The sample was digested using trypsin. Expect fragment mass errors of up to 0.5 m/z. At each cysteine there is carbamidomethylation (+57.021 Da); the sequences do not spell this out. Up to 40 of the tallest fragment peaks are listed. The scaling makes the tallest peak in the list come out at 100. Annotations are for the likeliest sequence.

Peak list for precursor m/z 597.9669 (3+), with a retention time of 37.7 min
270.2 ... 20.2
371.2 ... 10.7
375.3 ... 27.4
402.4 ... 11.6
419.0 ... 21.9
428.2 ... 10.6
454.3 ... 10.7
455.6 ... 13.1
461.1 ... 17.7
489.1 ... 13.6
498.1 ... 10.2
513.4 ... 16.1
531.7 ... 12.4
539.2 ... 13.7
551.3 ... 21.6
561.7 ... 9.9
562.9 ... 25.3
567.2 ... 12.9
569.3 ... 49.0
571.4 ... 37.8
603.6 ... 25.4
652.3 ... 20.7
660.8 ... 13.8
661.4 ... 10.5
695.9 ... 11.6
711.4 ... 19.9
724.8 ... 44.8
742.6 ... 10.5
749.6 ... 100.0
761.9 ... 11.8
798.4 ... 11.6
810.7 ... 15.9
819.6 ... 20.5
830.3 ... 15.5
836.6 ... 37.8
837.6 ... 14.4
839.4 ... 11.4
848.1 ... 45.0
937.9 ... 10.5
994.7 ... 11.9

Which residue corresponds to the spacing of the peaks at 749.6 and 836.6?
The interval measures 87.0 and matches serine (S), residue mass 87.0.

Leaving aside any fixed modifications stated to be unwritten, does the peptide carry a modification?
Negative.

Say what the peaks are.
y7 at 749.6 | b6-H2O at 569.3 | y17²⁺ at 848.1 | y8 at 836.6 | y7²⁺ at 375.3 | y12²⁺ at 603.6 | y8²⁺ at 419.0 | y16²⁺ at 819.6 | b3 at 270.2 | y14²⁺ at 711.4 | b11-H2O²⁺ at 513.4 | y8+i at 837.6 | y13²⁺ at 660.8 | y5 at 539.2 | y10 at 994.7 | y15²⁺ at 761.9 | b8 at 798.4 | y4 at 402.4 | b14²⁺ at 695.9 | b5-H2O at 454.3 | b4 at 371.2 | b9²⁺ at 428.2 | y10²⁺ at 498.1

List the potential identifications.
PGDTTDPNGTSPLHLAAK - firm

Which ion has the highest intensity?
Identity of m/z 749.6: y7 - the last 7 residues (PLHLAAK), charge 1+.

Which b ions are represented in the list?
b3, b4, b8, b9 and b14.

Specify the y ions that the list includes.
y4, y5, y7, y8, y10, y12, y13, y14, y15, y16 and y17.

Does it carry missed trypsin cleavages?
There are none.